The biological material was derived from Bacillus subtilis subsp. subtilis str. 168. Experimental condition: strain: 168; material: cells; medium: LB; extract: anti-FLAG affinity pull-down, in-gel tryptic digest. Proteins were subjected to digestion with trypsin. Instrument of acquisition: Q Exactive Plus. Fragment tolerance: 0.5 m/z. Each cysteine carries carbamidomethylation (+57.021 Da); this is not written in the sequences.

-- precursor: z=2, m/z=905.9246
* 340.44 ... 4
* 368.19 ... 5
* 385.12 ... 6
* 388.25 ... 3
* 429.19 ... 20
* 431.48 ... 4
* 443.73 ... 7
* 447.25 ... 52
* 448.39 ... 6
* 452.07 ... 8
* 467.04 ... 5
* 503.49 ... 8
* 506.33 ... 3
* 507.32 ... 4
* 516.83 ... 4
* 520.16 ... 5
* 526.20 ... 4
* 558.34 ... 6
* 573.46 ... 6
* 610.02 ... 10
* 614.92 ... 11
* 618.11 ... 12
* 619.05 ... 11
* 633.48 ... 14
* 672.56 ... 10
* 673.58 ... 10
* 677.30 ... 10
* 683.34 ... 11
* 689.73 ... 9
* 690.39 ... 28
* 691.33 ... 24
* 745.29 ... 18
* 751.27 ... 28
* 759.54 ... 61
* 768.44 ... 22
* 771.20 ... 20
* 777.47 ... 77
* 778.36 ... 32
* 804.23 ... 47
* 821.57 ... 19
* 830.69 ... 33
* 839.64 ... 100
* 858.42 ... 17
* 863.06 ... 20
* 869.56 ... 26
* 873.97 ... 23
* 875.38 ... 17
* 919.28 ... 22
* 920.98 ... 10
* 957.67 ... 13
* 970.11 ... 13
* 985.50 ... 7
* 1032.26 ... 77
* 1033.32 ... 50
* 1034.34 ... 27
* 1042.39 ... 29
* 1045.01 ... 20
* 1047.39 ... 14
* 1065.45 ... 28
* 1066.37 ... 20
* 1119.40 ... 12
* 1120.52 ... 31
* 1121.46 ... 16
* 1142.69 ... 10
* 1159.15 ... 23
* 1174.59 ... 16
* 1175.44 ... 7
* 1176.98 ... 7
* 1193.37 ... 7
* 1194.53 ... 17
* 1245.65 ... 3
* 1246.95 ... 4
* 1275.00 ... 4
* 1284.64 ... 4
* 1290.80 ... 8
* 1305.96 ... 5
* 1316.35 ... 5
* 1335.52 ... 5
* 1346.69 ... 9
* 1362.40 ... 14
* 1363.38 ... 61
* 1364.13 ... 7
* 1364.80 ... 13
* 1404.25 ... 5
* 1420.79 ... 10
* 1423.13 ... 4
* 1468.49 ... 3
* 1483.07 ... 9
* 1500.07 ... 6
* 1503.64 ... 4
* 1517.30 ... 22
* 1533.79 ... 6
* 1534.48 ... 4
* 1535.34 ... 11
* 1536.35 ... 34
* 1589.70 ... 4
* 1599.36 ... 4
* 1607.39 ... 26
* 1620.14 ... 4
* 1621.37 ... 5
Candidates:
  VTMDMIMVSLGENGEGK, 75%
  VTMDMIMVLSGENGEGK, 10%
Observed mass: 1809.835 Da
Interpreted peaks, taking the likeliest candidate:
mz,ion
690.39,y(7)
1120.52,y(11)
1364.80,y(13)
447.25,b(4)
691.33,b(6)
1346.69,y(13)-18
429.19,b(4)-18
1589.70,b(15)-18
448.39,b(4) M+1